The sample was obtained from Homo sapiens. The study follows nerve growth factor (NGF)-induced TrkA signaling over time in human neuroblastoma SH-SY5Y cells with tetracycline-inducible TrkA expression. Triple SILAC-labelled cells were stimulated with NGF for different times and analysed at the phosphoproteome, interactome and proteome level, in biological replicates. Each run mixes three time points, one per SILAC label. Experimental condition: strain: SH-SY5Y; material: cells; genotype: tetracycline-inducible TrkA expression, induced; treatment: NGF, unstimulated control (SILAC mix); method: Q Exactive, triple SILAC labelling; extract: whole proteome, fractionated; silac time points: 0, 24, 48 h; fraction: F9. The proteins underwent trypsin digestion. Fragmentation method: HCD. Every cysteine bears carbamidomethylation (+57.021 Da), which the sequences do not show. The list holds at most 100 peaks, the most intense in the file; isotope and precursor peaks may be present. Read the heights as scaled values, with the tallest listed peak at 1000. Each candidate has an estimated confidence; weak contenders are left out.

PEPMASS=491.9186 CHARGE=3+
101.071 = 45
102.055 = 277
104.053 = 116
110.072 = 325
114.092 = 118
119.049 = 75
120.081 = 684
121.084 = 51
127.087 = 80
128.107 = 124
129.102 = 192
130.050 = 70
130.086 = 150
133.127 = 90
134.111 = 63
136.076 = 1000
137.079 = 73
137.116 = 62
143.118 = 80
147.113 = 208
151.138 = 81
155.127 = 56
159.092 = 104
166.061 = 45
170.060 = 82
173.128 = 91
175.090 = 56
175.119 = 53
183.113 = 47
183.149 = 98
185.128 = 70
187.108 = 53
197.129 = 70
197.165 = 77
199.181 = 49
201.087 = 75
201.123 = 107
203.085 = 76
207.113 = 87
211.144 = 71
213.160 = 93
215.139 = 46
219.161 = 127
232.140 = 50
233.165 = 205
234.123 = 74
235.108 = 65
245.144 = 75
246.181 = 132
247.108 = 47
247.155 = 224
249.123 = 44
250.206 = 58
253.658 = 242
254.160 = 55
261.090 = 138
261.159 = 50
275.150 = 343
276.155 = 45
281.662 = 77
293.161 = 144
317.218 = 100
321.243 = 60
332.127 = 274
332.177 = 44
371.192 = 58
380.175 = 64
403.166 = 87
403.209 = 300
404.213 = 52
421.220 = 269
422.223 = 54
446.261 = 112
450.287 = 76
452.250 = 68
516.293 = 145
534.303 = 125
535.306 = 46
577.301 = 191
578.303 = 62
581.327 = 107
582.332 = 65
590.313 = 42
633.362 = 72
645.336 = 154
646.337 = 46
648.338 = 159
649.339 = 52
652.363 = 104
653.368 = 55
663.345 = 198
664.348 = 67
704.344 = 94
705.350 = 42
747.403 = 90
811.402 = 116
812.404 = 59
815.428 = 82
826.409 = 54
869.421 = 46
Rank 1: [Acetyl]-IHQIEYAMEAVK (confidence 99%)
Elemental formula: C66H104N16O20S | Theoretical neutral mass: 1472.7334 Da | Error: +0.4 ppm | Explained intensity: 56%
Peaks accounted for: 101.071 (immonium Q), 102.055 (immonium E), 104.053 (immonium M), 110.072 (immonium H), 128.107 (a1), 129.102 (y1-H2O), 130.086 (y1-NH3), 136.076 (immonium Y), 137.079 (immonium Y 13C), 147.113 (y1), 175.090 (internal AM-CO), 201.087 (internal EA), 203.085 (internal AM), 207.113 (internal YA-CO), 235.108 (internal YA), 246.181 (y2), 261.090 (internal ME), 275.150 (b2-H2O), 276.155 (b2-H2O 13C), 293.161 (b2), 317.218 (y3), 332.127 (internal AME), 332.177 (b5++), 371.192 (internal QIE), 403.166 (internal AMEA), 403.209 (b3-H2O), 404.213 (b3-H2O 13C), 421.220 (b3), 422.223 (b3 13C), 446.261 (y4), 516.293 (b4-H2O), 534.303 (b4), 535.306 (b4 13C), 577.301 (y5), 578.303 (y5 13C), 645.336 (b5-H2O), 646.337 (b5-H2O 13C), 648.338 (y6), 649.339 (y6 13C), 663.345 (b5), 664.348 (b5 13C), 811.402 (y7), 812.404 (y7 13C), 826.409 (b6)